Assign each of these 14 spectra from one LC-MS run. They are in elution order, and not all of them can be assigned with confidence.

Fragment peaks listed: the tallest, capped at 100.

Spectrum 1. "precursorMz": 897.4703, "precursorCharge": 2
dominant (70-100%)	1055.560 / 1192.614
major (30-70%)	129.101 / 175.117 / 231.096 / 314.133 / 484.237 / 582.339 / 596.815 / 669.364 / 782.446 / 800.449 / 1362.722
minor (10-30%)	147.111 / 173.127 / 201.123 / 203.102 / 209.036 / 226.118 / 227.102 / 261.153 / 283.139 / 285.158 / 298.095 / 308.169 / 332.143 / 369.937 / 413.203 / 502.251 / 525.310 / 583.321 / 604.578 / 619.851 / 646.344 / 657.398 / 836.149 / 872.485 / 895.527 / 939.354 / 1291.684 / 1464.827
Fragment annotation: 173.127 -> int(TV-CO), 175.117 -> y1, 201.123 -> int(TV), 203.102 -> a2, 231.096 -> b2, 298.095 -> int(HC(cam)), 308.169 -> int(AVH), 314.133 -> b3-H2O, 332.143 -> b3, 413.203 -> b4-H2O, 484.237 -> b5-H2O, 502.251 -> b5, 525.310 -> y5, 582.339 -> y6, 596.815 -> y11++, 646.344 -> y12++, 669.364 -> y7, 782.446 -> y8, 895.527 -> y9, 1055.560 -> y10, 1192.614 -> y11, 1291.684 -> y12, 1362.722 -> y13
Possible peptides: {"TETVAVHC(cam)LLSGPPGVR selected as M+1": 0.99}
Cleavages seen: 12 of 16 | Protein: DNA polymerase I (polA, A0A0K2GIU7)

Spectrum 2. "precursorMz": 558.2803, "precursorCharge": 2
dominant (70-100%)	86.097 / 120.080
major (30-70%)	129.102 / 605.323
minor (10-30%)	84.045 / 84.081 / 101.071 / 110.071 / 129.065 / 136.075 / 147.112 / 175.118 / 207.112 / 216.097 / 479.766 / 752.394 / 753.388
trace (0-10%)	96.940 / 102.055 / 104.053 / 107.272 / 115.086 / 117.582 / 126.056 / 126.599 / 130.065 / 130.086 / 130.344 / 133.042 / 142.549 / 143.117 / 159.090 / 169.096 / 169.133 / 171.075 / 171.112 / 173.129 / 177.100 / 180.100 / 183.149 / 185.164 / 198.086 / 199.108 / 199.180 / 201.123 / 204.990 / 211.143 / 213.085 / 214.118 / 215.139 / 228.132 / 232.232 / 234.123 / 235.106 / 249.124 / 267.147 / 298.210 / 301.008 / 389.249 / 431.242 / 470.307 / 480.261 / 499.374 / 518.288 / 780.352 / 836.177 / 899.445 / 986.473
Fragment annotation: 84.045 -> Imm-E-H2O, 86.097 -> Imm-L/I, 101.071 -> a2, 102.055 -> Imm-E, 120.080 -> Imm-F, 129.065 -> b2, 175.118 -> y1, 198.086 -> b3-H2O, 207.112 -> int(SF-CO), 215.139 -> int(IT), 216.097 -> b3, 235.106 -> int(SF), 389.249 -> y3, 518.288 -> y4, 605.323 -> y5, 752.394 -> y6
Possible peptides: {"GASFFSEITR selected as M+1": 0.99}
Cleavages seen: 7 of 9 | Protein: Putative ATP-dependent DNA helicase Lhr (NITMOv2_1042, A0A0K2G950)

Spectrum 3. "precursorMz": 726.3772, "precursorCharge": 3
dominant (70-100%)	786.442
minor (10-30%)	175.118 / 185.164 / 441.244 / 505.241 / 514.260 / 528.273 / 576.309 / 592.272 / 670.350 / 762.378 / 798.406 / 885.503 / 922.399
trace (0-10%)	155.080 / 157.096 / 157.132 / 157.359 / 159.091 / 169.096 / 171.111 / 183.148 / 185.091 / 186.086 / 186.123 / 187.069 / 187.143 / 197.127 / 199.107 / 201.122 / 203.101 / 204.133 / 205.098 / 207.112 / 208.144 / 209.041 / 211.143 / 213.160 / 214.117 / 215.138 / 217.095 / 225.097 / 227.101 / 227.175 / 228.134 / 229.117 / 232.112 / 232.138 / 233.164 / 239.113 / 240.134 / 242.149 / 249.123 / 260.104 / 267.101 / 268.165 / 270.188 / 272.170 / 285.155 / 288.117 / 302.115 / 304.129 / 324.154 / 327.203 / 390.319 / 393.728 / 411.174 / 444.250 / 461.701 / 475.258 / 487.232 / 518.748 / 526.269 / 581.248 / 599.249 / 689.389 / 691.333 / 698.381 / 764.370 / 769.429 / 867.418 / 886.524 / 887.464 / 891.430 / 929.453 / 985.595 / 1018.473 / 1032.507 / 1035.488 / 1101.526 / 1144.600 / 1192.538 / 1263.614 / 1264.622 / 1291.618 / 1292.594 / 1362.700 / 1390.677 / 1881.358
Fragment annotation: 175.118 -> y1, 249.123 -> b4-NH3++, 270.188 -> b2, 285.155 -> int(GVQ), 393.728 -> y7++, 475.258 -> y4, 514.260 -> b4, 576.309 -> y5, 670.350 -> b6, 689.389 -> y6, 769.429 -> y7-NH3, 786.442 -> y7, 798.406 -> b7, 867.418 -> b8-H2O, 885.503 -> y8, 1032.507 -> b9, 1144.600 -> y10, 1192.538 -> b10, 1263.614 -> a11, 1264.622 -> a11 M+1, 1291.618 -> b11, 1390.677 -> b12
Possible peptides: {"LREN(deam)GVQSFC(cam)VVPLTTAQR selected as M+1": 0.90}
Cleavages seen: 12 of 18 | Protein: HyfR-type DNA-binding transcriptional activator (Modular protein) (NITMOv2_0435, A0A0K2G7B6)

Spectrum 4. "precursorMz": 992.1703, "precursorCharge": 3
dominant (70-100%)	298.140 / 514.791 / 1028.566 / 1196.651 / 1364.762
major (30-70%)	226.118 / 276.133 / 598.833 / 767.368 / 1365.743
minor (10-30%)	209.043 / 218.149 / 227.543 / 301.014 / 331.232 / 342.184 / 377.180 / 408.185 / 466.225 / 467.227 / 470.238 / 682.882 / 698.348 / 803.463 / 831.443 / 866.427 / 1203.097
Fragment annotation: 218.149 -> y2, 226.118 -> int(QP), 276.133 -> b2, 298.140 -> int(PAE), 331.232 -> y3, 377.180 -> int(QFT), 466.225 -> int(PAEPA), 514.791 -> y10++, 598.833 -> y12++, 682.882 -> y14++, 803.463 -> y8, 831.443 -> y17++, 1028.566 -> y10, 1196.651 -> y12, 1364.762 -> y14
Possible peptides: {"FQFTGASSPLM(ox)QPAEPAPAPQSSQAVLAK selected as M+2": 0.85}
Cleavages seen: 8 of 28 | Protein: OmpA-like domain-containing protein (NITMOv2_0169, A0A0K2G6X2)

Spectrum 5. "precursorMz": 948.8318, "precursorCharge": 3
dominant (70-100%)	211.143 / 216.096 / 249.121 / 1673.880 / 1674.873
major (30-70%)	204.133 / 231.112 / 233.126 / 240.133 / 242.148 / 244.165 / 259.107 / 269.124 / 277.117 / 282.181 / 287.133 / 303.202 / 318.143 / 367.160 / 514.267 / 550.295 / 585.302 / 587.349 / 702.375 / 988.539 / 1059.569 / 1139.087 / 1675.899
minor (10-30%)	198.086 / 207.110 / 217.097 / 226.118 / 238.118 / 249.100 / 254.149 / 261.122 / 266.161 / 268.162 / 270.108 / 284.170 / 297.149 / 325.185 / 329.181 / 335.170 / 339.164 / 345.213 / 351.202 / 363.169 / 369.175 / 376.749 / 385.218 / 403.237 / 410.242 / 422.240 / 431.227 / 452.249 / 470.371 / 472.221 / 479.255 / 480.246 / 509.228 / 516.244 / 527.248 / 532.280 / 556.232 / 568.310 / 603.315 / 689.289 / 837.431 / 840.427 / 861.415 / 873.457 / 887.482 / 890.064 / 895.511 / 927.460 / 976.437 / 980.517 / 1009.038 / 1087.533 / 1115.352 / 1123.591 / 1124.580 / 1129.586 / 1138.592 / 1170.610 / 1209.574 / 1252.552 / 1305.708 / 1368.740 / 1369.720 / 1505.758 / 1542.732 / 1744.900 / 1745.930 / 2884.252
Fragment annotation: 198.086 -> b2-H2O, 204.133 -> y2, 216.096 -> b2, 217.097 -> b2 M+1, 240.133 -> int(APA), 269.124 -> b3-H2O, 270.108 -> b3-NH3, 282.181 -> int(APL), 287.133 -> b3, 303.202 -> y3, 318.143 -> int(PYG), 329.181 -> int(VATG), 367.160 -> b4-NH3, 369.175 -> int(PAAE), 431.227 -> int(PYGL), 479.255 -> b5-H2O, 480.246 -> b5-NH3, 516.244 -> int(PAAEF), 550.295 -> b6-H2O, 568.310 -> b6, 587.349 -> y6, 702.375 -> y7, 837.431 -> y17++, 887.482 -> y9, 980.517 -> b10-H2O, 988.539 -> y10, 1059.569 -> y11, 1129.586 -> y23-H2O++, 1138.592 -> y23++, 1139.087 -> y23++ M+1, 1170.610 -> b12, 1305.708 -> y13, 1673.880 -> y17, 1674.873 -> y17 M+1, 1744.900 -> y18
Possible peptides: {"QSAPLAPYGLTAPAAEFVATGKN(deam)GQVVGK selected as M+1": 0.90}
Cleavages seen: 13 of 28 | Protein: DUF4340 domain-containing protein (NITMOv2_1172, A0A0K2G9H5)

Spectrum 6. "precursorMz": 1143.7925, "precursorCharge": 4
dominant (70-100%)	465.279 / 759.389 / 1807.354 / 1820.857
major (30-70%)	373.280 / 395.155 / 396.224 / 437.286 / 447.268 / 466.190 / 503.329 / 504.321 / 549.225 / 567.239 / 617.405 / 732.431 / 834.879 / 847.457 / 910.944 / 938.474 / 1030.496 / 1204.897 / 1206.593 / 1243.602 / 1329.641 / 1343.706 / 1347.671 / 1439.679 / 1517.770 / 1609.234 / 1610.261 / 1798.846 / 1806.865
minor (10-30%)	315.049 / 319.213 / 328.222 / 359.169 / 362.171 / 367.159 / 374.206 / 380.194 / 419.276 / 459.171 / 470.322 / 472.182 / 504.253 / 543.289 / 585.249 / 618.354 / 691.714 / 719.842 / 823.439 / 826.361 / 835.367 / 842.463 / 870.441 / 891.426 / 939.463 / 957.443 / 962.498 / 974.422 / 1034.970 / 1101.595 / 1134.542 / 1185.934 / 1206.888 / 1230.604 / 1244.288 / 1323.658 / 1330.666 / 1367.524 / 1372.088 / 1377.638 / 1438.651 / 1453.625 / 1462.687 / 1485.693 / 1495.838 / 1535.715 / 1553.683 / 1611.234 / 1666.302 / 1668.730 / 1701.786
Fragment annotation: 362.171 -> int(TPY), 374.206 -> int(PYL), 395.155 -> b4-H2O, 396.224 -> int(LPNA), 466.190 -> b5-H2O, 503.329 -> y4, 504.253 -> y8++, 543.289 -> int(PNAIF), 567.239 -> b6-H2O, 585.249 -> b6, 618.354 -> y5, 759.389 -> y13++, 870.441 -> y7, 1134.542 -> y29+++, 1204.897 -> y31+++, 1206.593 -> y10, 1377.638 -> y23++, 1517.770 -> y13, 1535.715 -> y26++, 1609.234 -> y27++, 1798.846 -> b17-H2O, 1806.865 -> y31++, 1807.354 -> y31++ M+1
Possible peptides: {"EGPEATPYLPNAIFTTNPYC(cam)RPDDYGIPITAQHHDDKTVR selected as M+2": 0.40, "EGPEATPYLPN(deam)AIFTTNPYC(cam)RPDDYGIPITAQHHDDKTVR selected as M+1": 0.30, "EGPEATPYLPNAIFTTN(deam)PYC(cam)RPDDYGIPITAQHHDDKTVR selected as M+1": 0.15}
Deamidation and a 13C precursor both add about 1 Da.

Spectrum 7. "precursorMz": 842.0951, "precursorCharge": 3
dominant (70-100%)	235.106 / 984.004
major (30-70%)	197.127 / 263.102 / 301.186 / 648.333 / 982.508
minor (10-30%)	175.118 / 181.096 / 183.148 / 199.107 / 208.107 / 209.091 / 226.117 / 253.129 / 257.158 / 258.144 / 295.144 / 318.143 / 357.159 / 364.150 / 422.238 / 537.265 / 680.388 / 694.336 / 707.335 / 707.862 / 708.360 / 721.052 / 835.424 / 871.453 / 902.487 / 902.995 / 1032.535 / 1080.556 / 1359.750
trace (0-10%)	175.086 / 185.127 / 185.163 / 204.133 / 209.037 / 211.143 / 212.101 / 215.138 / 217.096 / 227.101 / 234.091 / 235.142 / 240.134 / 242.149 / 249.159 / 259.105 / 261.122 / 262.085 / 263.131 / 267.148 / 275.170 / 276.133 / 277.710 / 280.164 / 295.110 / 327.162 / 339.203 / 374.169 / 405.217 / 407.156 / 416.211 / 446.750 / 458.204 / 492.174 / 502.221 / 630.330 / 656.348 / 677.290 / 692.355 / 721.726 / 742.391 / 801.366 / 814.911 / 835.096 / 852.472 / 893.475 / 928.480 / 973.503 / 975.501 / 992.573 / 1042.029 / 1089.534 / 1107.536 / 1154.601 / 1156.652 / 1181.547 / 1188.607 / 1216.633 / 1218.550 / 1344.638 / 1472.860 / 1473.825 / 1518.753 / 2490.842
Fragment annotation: 175.118 -> y1, 208.107 -> b2-H2O, 209.091 -> b2-NH3, 226.117 -> b2, 339.203 -> b3, 422.238 -> b4-H2O, 537.265 -> b5-H2O, 707.862 -> y13++, 708.360 -> y13++ M+1, 742.391 -> y6, 814.911 -> y15++, 835.096 -> p-H2O+++, 835.424 -> p-NH3+++, 871.453 -> y16++, 893.475 -> b8, 975.501 -> b9-NH3, 984.004 -> y18++, 1188.607 -> y22-NH3++
Possible peptides: {"QPITDPQLVDQALSAAMPEANRR selected as M+3": 0.90}
Cleavages seen: 8 of 22 | Protein: DUF255 domain-containing protein (NITMOv2_2100, A0A0K2GD45)

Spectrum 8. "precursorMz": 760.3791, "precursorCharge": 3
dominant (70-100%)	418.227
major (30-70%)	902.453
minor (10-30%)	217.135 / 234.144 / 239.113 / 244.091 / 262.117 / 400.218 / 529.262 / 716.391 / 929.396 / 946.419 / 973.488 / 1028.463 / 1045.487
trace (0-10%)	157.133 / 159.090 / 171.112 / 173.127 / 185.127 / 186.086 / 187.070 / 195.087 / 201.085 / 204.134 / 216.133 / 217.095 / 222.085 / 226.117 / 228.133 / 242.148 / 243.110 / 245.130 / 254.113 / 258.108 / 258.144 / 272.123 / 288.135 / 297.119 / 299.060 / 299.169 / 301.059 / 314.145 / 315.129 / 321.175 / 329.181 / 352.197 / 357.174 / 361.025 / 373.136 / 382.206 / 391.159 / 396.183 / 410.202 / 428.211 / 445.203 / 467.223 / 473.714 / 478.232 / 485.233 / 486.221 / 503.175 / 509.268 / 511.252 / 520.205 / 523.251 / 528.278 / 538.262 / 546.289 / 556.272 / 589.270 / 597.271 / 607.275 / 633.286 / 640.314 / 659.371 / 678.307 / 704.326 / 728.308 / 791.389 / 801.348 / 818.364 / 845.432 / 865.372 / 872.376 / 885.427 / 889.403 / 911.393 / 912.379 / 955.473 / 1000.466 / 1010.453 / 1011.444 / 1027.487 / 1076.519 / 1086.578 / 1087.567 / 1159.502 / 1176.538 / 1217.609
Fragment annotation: 157.133 -> int(LA-CO), 171.112 -> int(GL), 185.127 -> int(LA), 186.086 -> int(AN), 187.070 -> int(GE), 216.133 -> y2-H2O, 226.117 -> int(QP), 228.133 -> int(AGV), 234.144 -> y2, 242.148 -> int(LQ), 243.110 -> int(NAG), 244.091 -> int(NE), 254.113 -> int(PSS-H2O), 258.108 -> int(AGE), 262.117 -> b2, 272.123 -> int(PSS), 299.169 -> int(LAN), 314.145 -> int(ANAG), 315.129 -> int(AGEG), 321.175 -> y3, 357.174 -> int(GEGL), 373.136 -> int(NEE), 391.159 -> b3, 400.218 -> y4-H2O, 418.227 -> y4, 428.211 -> int(ELAN), 503.175 -> b4-NH3, 520.205 -> b4, 528.278 -> y5-H2O, 529.262 -> y5-NH3, 546.289 -> y5, 633.286 -> b5, 659.371 -> y6, 704.326 -> b6, 716.391 -> y7, 801.348 -> b7-NH3, 818.364 -> b7, 845.432 -> y8, 872.376 -> b8-NH3, 885.427 -> y9-NH3, 889.403 -> b8, 902.453 -> y9, 929.396 -> b9-NH3, 946.419 -> b9, 955.473 -> y10-H2O, 973.488 -> y10, 1027.487 -> b10-H2O, 1028.463 -> b10-NH3, 1045.487 -> b10, 1086.578 -> y11
Possible peptides: {"FNEELANAGVM(ox)LAGEGLQPSSK selected as M+1": 0.90}
Cleavages seen: 19 of 21 | Protein: YCII-related domain-containing protein (NITMOv2_0432, A0A0K2G7D6)

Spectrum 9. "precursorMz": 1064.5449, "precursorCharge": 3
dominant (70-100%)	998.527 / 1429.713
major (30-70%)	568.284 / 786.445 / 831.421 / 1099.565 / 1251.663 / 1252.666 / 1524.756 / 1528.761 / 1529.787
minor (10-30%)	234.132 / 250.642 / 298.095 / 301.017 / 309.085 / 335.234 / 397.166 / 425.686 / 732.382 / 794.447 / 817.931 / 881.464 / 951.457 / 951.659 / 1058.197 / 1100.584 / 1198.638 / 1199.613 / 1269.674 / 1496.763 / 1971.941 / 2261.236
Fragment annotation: 298.095 -> int(C(cam)H), 397.166 -> int(C(cam)HV), 568.284 -> b5, 786.445 -> y7, 794.447 -> b7, 831.421 -> b14++, 998.527 -> y9, 1058.197 -> p-NH3+++, 1099.565 -> y10, 1198.638 -> y11, 1251.663 -> b11, 1252.666 -> y12-NH3, 1269.674 -> y12, 1429.713 -> y13, 1524.756 -> b13, 1528.761 -> y14
Possible peptides: {"RAQPDLILTQDLC(cam)HVC(cam)AVTPDQLAEAVR selected as M+2": 0.90}
Cleavages seen: 11 of 27 | Protein: ABC-type transport system periplasmic binding protein (NITMOv2_1427, A0A0K2GAE3)

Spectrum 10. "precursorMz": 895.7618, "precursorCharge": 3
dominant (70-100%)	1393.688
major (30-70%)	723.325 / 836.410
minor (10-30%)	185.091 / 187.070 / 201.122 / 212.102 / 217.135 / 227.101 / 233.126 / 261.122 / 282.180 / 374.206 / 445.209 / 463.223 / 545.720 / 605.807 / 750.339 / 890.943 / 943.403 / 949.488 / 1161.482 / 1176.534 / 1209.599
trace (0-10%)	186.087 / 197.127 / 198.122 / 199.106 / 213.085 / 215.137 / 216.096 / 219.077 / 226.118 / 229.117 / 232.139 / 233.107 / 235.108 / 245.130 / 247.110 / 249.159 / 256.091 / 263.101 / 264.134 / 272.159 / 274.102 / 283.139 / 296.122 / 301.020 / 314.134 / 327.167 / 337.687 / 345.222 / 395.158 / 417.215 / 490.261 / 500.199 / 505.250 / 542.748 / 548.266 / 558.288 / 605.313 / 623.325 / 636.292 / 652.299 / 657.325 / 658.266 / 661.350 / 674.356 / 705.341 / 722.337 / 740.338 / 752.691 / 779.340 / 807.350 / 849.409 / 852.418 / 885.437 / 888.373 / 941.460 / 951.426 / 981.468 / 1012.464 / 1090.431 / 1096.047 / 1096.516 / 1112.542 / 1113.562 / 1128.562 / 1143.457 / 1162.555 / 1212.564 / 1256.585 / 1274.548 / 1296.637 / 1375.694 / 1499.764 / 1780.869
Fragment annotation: 201.122 -> b2, 232.139 -> y2, 282.180 -> b3-H2O, 445.209 -> y5-H2O, 463.223 -> y5, 705.341 -> y7, 852.418 -> y8, 890.943 -> y16++, 941.460 -> y17++, 981.468 -> y9, 1780.869 -> y16
Possible peptides: {"VTVEPM(ox)ETPALDQFKEFLEGSSGR selected as M+2": 0.90}
Cleavages seen: 8 of 23 | Protein: Pyruvate dehydrogenase E1 component (pdhA, A0A0K2GIK6)

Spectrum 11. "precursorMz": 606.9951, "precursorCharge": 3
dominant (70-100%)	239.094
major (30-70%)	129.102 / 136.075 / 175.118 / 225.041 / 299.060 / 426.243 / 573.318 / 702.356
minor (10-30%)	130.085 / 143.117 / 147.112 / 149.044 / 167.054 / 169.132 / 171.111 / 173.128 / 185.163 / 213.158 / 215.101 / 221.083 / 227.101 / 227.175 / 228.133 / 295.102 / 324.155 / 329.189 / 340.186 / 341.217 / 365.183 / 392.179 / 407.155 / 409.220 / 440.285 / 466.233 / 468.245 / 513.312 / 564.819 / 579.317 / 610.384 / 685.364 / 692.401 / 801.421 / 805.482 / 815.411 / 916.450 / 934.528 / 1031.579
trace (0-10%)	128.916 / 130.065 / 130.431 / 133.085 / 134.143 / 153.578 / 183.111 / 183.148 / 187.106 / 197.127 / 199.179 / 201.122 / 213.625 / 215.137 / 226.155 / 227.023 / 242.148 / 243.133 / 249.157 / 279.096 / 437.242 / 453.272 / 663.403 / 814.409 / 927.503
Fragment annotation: 129.102 -> y1-H2O, 130.085 -> y1-NH3, 136.075 -> Imm-Y, 147.112 -> y1, 365.183 -> y3, 407.155 -> b3, 466.233 -> y4, 564.819 -> y10++, 579.317 -> y5, 692.401 -> y6, 805.482 -> y7, 934.528 -> y8, 1031.579 -> y9
Possible peptides: {"QDYLAVPPEILITSMK selected as M+1": 0.99}
Cleavages seen: 10 of 15 | Protein: Glycine--tRNA ligase beta subunit (glyS, A0A0K2GG37)

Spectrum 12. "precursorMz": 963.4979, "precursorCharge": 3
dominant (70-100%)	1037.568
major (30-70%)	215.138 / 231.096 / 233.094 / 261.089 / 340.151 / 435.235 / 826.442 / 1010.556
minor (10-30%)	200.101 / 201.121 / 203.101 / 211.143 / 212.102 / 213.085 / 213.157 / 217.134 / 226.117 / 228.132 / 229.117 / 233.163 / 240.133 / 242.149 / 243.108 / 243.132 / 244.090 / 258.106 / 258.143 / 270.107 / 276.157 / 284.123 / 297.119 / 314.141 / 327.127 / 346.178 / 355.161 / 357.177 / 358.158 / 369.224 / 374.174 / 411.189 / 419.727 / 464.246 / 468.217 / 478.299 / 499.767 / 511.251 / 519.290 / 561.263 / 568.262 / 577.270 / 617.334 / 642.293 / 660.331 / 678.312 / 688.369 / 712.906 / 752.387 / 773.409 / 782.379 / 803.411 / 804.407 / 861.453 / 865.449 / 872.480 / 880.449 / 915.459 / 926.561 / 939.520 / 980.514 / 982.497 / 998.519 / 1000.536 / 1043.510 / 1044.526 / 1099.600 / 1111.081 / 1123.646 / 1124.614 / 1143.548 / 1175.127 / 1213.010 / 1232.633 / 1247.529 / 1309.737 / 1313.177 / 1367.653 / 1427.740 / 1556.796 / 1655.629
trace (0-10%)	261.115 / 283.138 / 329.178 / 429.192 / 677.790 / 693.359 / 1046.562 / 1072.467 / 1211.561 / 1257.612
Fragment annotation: 561.263 -> y5, 617.334 -> b5, 660.331 -> y6, 773.409 -> y7, 861.453 -> b7, 872.480 -> y8, 1000.536 -> y9, 1099.600 -> y10, 1427.740 -> y14, 1556.796 -> y15
Possible peptides: {"M(ox)KVELPFLAEGVEGGDVVQVLVAEGER selected as M+2": 0.90}
Cleavages seen: 10 of 26 | Protein: Dihydrolipoamide acetyltransferase component of pyruvate dehydrogenase complex (aceF, A0A0K2GHK3)

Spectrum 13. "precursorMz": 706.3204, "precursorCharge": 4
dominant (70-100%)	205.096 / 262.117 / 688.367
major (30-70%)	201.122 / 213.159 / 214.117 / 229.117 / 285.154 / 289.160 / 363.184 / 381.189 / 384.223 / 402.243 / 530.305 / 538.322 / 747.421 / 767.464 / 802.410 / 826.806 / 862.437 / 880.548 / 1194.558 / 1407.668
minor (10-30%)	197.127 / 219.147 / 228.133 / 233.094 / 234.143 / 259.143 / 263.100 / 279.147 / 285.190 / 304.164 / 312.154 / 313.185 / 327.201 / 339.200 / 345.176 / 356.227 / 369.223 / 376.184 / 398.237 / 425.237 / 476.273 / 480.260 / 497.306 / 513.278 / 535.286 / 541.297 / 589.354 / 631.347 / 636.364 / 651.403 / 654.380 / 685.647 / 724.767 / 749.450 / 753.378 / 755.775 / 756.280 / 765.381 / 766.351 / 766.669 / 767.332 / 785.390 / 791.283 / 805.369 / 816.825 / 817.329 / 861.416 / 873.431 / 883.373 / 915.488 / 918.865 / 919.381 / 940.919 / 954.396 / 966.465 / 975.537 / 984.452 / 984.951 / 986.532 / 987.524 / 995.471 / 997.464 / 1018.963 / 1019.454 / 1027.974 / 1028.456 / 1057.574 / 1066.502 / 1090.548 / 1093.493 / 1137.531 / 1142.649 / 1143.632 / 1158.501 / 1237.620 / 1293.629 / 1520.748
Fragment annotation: 205.096 -> b2, 228.133 -> int(LGG), 262.117 -> b3, 285.154 -> int(LNG), 289.160 -> y3, 304.164 -> int(GFV), 327.201 -> int(AAIA), 376.184 -> int(FVE), 384.223 -> int(QAAI), 402.243 -> y4, 513.278 -> y5-NH3, 530.305 -> y5, 631.347 -> y6, 688.367 -> y7, 785.390 -> y8-NH3, 802.410 -> y8, 915.488 -> y9, 984.452 -> y20++, 984.951 -> y20++ M+1, 986.532 -> y10, 1018.963 -> y21-H2O++, 1019.454 -> y21-NH3++, 1027.974 -> y21++, 1057.574 -> y11, 1093.493 -> y22++
Possible peptides: {"GFGFVEMSSDSEAQAAIAALNGTQLGGR and a calcium ion in place of two protons (+37.947 Da), position not fixed by the fragments": 0.90}
Protein: Putative RNA-binding protein RbpA (rbpA, A0A0K2GGK5)

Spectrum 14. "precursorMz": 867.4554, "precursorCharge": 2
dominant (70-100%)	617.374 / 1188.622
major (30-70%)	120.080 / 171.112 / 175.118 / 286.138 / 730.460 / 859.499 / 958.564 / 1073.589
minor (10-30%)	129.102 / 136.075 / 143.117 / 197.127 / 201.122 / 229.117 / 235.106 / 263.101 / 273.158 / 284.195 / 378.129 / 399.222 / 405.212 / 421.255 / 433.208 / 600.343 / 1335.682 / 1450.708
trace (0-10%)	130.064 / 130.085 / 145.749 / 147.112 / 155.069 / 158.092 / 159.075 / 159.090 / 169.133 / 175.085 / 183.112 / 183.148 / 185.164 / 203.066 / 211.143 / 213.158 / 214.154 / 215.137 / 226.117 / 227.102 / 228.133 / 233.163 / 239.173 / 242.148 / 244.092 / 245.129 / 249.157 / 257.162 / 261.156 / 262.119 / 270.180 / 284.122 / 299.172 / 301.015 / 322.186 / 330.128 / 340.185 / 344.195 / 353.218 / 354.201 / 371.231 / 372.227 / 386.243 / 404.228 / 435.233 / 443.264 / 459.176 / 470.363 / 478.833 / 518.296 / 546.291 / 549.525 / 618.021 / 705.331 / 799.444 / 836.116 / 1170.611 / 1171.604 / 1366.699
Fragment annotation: 120.080 -> Imm-F, 143.117 -> a2, 158.092 -> y1-NH3, 169.133 -> int(PV-CO), 171.112 -> b2, 175.118 -> y1, 183.148 -> int(IP-CO), 197.127 -> int(PV), 201.122 -> int(LD-CO), 211.143 -> int(IP), 229.117 -> int(LD), 235.106 -> int(DF-CO), 257.162 -> y2-NH3, 263.101 -> int(DF), 284.195 -> b3, 286.138 -> int(GLD), 330.128 -> int(N(deam)DV), 340.185 -> int(EIP), 344.195 -> int(PVF), 378.129 -> int(DFN(deam)), 399.222 -> b4, 404.228 -> y3-NH3, 421.255 -> y3, 433.208 -> int(GLDF), 443.264 -> int(PVFV), 518.296 -> a5, 546.291 -> b5, 600.343 -> y5-NH3, 617.374 -> y5, 730.460 -> y6, 859.499 -> y7, 958.564 -> y8, 1073.589 -> y9, 1170.611 -> y10-H2O, 1171.604 -> y10-NH3, 1188.622 -> y10, 1335.682 -> y11, 1450.708 -> y12
Possible peptides: {"IGLDFN(deam)DVEIPVFVR": 0.99}
Cleavages seen: 11 of 14 | Protein: Putative general secretion pathway protein D (NITMOv2_4575, A0A0K2GJ26)

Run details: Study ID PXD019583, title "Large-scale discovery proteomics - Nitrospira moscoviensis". The sample was obtained from Nitrospira moscoviensis. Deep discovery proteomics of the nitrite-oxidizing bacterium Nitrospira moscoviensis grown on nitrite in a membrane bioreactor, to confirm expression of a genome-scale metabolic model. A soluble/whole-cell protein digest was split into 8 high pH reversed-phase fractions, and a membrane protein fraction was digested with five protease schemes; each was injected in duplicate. The sample: run type: fraction series; strain: M-1; genome: NZ_CP011801.1; material: cells; medium: NOB mineral salts medium with nitrite; setting: membrane bioreactor, steady state; extract: soluble protein fraction, high pH reversed-phase fractionated; fraction: high pH fraction 6. The protease here was trypsin. The instrument used was Q Exactive.